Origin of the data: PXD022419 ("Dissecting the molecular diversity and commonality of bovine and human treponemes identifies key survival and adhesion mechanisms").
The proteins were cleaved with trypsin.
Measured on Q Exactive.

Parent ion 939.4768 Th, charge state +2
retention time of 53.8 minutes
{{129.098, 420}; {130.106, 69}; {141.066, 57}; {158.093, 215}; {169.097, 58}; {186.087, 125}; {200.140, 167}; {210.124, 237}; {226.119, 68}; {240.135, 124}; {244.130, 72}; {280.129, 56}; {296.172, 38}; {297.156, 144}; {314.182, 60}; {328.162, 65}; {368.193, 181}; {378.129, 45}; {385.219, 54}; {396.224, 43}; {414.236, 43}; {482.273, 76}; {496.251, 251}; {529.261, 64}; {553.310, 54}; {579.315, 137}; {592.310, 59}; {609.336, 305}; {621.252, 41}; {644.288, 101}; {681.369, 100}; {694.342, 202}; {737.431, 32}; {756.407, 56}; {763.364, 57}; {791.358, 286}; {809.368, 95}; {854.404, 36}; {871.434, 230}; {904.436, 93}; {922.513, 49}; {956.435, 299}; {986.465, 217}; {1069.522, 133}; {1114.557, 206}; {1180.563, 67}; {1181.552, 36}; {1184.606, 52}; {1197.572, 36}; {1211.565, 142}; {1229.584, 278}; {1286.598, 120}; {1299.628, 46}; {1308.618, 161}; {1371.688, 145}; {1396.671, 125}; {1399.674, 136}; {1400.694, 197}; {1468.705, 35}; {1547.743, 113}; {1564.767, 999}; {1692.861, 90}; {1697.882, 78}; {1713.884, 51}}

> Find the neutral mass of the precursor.
Take the m/z, subtract 1.00728, multiply what remains by 2, and you get 1876.939 Da.

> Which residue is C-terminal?
Phenylalanine, written F.

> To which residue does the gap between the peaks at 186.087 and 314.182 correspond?
Between the peaks lies a gap of 128.095, matching lysine (K), for which the residue mass is 128.095.

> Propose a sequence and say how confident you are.
NAKPAAQQIFDDKDGLF - 99%

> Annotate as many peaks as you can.
* 158.093 = a2
* 169.097 = internal PA
* 186.087 = b2
* 200.140 = internal AK
* 240.135 = internal PAA
* 244.130 = internal DK
* 296.172 = b3-H2O
* 297.156 = b3-NH3
* 314.182 = b3
* 328.162 = internal AQQ
* 368.193 = internal PAAQ
* 378.129 = internal FDD
* 414.236 = internal KDGL
* 482.273 = b5
* 496.251 = internal PAAQQ
* 553.310 = b6
* 579.315 = y5
* 609.336 = internal PAAQQI
* 681.369 = b7
* 694.342 = y6
* 763.364 = b14-NH3++
* 791.358 = y7-H2O
* 809.368 = y7
* 922.513 = b9
* 956.435 = y8
* 1069.522 = y9
* 1180.563 = y10-NH3
* 1184.606 = b11
* 1197.572 = y10
* 1299.628 = b12
* 1308.618 = y11-NH3
* 1396.671 = y12
* 1547.743 = y14-NH3
* 1564.767 = y14
* 1692.861 = y15